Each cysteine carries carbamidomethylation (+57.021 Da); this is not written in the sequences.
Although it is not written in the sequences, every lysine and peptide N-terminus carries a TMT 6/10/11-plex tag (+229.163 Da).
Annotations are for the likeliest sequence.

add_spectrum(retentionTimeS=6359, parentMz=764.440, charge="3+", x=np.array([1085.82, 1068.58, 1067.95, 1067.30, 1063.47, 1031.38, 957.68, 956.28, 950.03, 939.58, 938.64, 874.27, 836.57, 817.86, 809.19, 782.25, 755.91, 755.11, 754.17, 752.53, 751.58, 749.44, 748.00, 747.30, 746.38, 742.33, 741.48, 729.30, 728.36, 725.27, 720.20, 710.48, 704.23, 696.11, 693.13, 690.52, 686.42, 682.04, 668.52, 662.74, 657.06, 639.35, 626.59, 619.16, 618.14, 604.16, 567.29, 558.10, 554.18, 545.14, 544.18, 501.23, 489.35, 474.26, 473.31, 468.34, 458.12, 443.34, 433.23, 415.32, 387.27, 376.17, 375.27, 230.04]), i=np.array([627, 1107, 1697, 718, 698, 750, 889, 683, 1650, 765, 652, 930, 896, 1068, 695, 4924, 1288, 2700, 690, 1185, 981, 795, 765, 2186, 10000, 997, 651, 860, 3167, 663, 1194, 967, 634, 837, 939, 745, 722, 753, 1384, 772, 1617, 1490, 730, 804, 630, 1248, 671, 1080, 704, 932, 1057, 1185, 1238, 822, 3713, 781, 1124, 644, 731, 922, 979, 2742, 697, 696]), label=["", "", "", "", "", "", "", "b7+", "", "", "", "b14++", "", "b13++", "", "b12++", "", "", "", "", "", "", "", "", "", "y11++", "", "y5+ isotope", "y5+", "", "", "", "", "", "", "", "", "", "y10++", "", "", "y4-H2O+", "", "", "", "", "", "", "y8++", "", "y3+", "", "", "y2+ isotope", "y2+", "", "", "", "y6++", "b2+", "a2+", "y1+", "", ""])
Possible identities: {"NAPAIIFIDELDAIAPK plus a sodium ion in place of a proton (+21.982 Da), site not determined": "strong, 90%"}
Protein match: Transitional endoplasmic reticulum ATPase (VCP, P55072); Protein positions: 296-312; Precursor neutral mass: 2290.298 Da

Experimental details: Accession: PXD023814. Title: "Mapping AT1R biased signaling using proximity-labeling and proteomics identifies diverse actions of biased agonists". Sample species: Homo sapiens. Experimental condition: material: cells (streptavidin-enriched proximity-labeled proteins); genotype: doxycycline-inducible AT1R-APEX overexpression; extract: biotin-streptavidin enrichment; method: TMT multiplexed labeling, Orbitrap. Enzyme used for proteolysis: trypsin. Precursors were fragmented using CID. MS2 resolution: low (0.5 m/z tolerance).